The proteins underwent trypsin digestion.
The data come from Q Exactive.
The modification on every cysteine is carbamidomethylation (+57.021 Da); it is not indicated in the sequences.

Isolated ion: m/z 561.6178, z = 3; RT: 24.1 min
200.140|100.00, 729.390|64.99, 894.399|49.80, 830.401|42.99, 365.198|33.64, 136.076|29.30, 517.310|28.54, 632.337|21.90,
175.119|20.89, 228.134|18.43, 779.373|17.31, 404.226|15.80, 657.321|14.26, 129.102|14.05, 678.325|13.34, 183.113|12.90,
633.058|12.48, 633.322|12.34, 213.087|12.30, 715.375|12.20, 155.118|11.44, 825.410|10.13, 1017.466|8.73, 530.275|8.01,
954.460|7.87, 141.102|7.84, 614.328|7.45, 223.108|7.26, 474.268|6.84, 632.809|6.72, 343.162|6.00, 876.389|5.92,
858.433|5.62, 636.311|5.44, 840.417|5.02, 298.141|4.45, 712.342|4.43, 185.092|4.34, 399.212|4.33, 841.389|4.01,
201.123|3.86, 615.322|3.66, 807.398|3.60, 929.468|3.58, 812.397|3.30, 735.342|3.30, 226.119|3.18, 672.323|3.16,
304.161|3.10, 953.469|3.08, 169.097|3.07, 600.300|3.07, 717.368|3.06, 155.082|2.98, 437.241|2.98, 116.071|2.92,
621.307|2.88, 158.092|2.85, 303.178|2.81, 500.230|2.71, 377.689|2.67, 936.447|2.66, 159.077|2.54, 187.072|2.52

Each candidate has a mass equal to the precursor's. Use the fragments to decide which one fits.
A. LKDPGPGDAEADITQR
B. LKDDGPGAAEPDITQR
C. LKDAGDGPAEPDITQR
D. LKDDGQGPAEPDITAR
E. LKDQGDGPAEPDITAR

Candidate C. Matches among the b and y ions: 5 for A, 12 for B, 14 for C, 2 for D and 2 for E.

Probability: 0.99
Annotated peaks:
- y1-NH3, 158.092
- y1, 175.119
- GPA internal, 226.119
- PAE internal, 298.141
- y2, 303.178
- y6++, 365.198
- b8++, 377.689
- y3, 404.226
- y4, 517.310
- b6, 600.300
- y5-H2O, 614.328
- y5, 632.337
- b7, 657.321
- y6, 729.390
- b9-H2O, 807.398
- b9, 825.410
- y7-H2O, 840.417
- y7, 858.433
- y8, 929.468
- b10-H2O, 936.447
- b10, 954.460